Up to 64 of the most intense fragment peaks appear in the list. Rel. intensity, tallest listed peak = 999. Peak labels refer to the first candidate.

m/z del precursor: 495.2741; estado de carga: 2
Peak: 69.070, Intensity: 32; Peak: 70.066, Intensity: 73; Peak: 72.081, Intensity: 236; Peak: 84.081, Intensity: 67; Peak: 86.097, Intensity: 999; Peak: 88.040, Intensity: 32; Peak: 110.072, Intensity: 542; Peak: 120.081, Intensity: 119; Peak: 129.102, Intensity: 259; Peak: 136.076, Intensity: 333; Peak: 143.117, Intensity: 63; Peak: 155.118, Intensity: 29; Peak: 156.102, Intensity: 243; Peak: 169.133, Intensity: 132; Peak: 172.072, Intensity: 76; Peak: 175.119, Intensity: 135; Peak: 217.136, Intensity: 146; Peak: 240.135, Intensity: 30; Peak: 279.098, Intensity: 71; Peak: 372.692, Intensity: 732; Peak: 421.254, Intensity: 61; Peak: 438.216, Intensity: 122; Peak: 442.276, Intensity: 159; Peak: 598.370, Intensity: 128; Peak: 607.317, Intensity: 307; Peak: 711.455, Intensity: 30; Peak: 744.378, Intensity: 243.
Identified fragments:
mz,ion
175.119,y1 +R
442.276,y4 +GPL
598.370,y6 +GV
711.455,y7 +L
279.098,b2 +YD
70.066,immonium P
72.081,immonium V
86.097,immonium L/I
88.040,immonium D
136.076,immonium Y
Proposed sequence: YDLGVGPLR - 0.98
Mods: none; Molecular formula: C45H72N12O13; Intensity explained: 41%; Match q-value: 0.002; From protein: DNA-binding transcriptional repressor (csiR, Q88IU1); Residues: 42-50; Measured neutral mass: 988.534 Da; Residues the ladder does not order: Y1-D2, G4-V5, G6-L8

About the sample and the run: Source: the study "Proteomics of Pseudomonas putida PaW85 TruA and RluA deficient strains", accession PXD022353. The sample originates from Pseudomonas putida KT2440. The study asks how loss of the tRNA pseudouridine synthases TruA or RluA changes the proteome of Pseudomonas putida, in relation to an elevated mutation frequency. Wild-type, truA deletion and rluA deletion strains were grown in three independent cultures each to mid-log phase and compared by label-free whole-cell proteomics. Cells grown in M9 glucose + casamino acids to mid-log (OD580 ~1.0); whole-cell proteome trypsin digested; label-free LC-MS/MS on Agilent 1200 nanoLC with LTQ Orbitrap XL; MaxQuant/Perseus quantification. Conditions of this sample: strain: PaW85 (KT2440 isogenic); material: whole cells; genotype: rluA deletion; medium: M9 glucose + casamino acids; time: mid-log phase. The protease here was trypsin. The peptides were measured on LTQ Orbitrap XL.